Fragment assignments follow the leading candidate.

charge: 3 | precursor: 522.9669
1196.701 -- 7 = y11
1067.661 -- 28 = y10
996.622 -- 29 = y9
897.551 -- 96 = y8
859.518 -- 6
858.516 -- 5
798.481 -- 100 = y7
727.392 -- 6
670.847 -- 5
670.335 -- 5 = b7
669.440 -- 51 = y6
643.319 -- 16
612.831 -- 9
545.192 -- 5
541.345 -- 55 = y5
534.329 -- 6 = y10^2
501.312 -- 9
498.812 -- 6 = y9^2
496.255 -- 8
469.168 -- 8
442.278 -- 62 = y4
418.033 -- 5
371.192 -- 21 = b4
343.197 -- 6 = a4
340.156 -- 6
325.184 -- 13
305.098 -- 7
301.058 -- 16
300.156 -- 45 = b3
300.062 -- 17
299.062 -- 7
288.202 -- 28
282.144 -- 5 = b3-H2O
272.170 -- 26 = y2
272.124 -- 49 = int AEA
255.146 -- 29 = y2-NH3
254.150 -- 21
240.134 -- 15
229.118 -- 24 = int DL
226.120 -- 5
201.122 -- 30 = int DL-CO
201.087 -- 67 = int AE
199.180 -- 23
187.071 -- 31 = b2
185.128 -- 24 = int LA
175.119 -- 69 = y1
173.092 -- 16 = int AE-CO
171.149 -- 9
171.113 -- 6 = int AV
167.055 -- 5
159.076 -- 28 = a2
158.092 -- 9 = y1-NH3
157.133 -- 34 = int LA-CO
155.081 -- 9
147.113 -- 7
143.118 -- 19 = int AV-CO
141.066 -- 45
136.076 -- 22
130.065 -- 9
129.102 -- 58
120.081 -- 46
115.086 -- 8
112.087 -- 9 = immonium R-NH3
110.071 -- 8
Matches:
  ADLAEAVVEKVGLPR	0.99
Elemental formula: C69H119N19O22
Theoretical neutral mass: 1565.8777 Da
Error: +0.7 ppm
Explained intensity: 68%
Cleavages seen: 12 of 14
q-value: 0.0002
Source protein: Integration host factor subunit alpha (ihfA, A0A1I7NE67)
Location: 9-23
Neutral mass: 1565.879 Da

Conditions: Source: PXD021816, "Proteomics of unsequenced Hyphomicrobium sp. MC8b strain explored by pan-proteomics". Biological source: Hyphomicrobium sp. MC8b. Sample details: strain: MC8b; material: cells; medium: mineral minimal medium; time: exponential phase; genome: PRJEB40967. Enzyme: trypsin. Which instrument? Q Exactive HF.